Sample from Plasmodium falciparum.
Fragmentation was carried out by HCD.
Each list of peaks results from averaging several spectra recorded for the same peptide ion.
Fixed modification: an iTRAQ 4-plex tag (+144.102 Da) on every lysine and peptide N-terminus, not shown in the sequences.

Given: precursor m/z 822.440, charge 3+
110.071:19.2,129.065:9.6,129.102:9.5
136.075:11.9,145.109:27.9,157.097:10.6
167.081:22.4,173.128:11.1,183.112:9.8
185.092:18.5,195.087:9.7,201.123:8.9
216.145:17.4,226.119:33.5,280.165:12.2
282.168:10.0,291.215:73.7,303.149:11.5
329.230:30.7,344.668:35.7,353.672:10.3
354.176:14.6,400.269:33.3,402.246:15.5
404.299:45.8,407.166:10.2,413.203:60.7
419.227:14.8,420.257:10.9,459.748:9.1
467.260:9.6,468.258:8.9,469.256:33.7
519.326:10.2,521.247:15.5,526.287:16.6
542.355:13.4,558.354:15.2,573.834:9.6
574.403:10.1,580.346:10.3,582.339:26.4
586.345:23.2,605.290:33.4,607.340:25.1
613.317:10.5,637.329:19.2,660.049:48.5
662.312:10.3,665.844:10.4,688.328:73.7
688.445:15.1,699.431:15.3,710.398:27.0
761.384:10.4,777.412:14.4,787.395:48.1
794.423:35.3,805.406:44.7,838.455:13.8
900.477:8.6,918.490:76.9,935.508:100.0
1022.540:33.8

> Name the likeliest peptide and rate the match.
HHGETVLPSLDLSPQQIFFR
Chance of being right: 99%

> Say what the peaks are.
y7: 935.508
b7: 918.490
b5-H2O: 688.328
PSLD internal: 413.203
b6-H2O: 787.395
b6: 805.406
b5-H2O(2+): 344.668
y8: 1022.540
y3: 469.256
PQ internal: 226.119
b4: 605.290
cleaved tag: 145.109
y5: 710.398
y4: 582.339
PS-H2O internal: 167.081
immonium H: 110.071
PS internal: 185.092
PSLDL internal: 526.287
b2: 419.227
PQQ internal: 354.176
a6: 777.412
y6: 838.455
b4(2+): 303.149
TV-CO internal: 173.128
PS-CO internal: 157.097
PSLDLS internal: 613.317
b11(2+): 665.844
b5(2+): 353.672
b1: 282.168
TV-H2O internal: 183.112
HG internal: 195.087
PQQI internal: 467.260
b7(2+): 459.748
TV internal: 201.123
y7(2+): 468.258
b7-H2O: 900.477

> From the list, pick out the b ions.
b1, b2, b4, b5, b6, b7 and b11.

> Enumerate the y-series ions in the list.
y3, y4, y5, y6, y7 and y8.